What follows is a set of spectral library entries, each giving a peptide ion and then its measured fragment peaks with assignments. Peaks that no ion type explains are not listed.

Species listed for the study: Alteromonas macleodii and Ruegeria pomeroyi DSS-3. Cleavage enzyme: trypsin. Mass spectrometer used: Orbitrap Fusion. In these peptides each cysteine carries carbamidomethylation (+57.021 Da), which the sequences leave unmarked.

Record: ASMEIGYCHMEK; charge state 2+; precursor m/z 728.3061
159.077 13 b2
191.085 16 internal-SM-CO
219.079 22 internal-SM
233.096 19 internal-ME-CO
258.145 6 y2-H2O
261.090 54 internal-ME
269.106 14 internal-HM
272.105 55 b3-H2O
290.117 14 b3
298.097 11 internal-CH
348.121 23 internal-SME
374.174 6 internal-MEI
391.166 15 a4
401.151 11 b4-H2O
407.196 17 y3
419.159 41 b4
518.183 16 internal-GYCH
544.250 24 y4
704.285 17 y5
867.349 18 y6
924.368 100 y7
1037.457 50 y8
1166.507 21 y9
Est. probability: 99%

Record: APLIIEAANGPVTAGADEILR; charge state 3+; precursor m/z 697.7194
155.081 6 internal-GP
169.097 13 b2
169.133 16 internal-PV-CO
173.092 8 internal-TA
175.119 15 y1
183.149 5 internal-PL-CO
197.128 5 internal-PV
199.180 4 internal-LI-CO
211.144 10 internal-PL
227.175 4 internal-LI
280.165 10 internal-PVT-H2O
282.181 22 b3
288.202 6 y2
298.176 4 internal-PVT
324.228 11 internal-PLI
367.270 12 a4
395.264 21 b4
401.286 9 y3
437.312 5 internal-PLII
480.353 4 a5
508.349 12 b5
530.329 22 y4
566.354 4 internal-PLIIE
637.391 12 b6
645.355 16 y5
708.428 14 b7
716.392 15 y6
773.413 100 y7
779.465 11 b8
844.450 45 y8
932.519 4 b10-H2O
933.506 10 b10-NH3
945.498 56 y9
950.528 26 b10
1044.567 9 y10
1141.621 5 y11
Est. probability: 99%

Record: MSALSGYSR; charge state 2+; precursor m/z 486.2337
175.119 69 y1
191.085 29 a2
201.069 29 b2-H2O
272.106 58 b3-H2O
329.181 97 internal-ALSG
482.236 27 y4
569.267 100 y5
682.351 44 y6
753.388 54 y7
840.421 70 y8
Est. probability: 99%

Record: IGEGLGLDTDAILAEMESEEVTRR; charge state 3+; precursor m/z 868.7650
171.113 30 b2
175.119 19 y1
187.071 24 internal-GE
228.134 7 internal-GLG
244.093 35 internal-GEG
300.155 11 b3
329.182 25 a4
339.166 7 b4-H2O
357.177 28 b4
725.355 9 y12²⁺
817.414 35 y14²⁺
874.931 7 y15²⁺
875.427 9 y15²⁺ M+1
876.447 7 y7
925.451 35 y16²⁺
974.447 7 y17-NH3²⁺
982.965 49 y17²⁺
1039.506 19 y18²⁺
1040.007 26 y18²⁺ M+1
1059.511 10 y19-NH3²⁺
1068.018 100 y19²⁺
1124.560 12 y20²⁺
1125.061 20 y20²⁺ M+1
1153.069 20 y21²⁺
1153.571 38 y21²⁺ M+1
1246.110 16 y23²⁺
1432.679 8 y12-NH3
Est. probability: 99%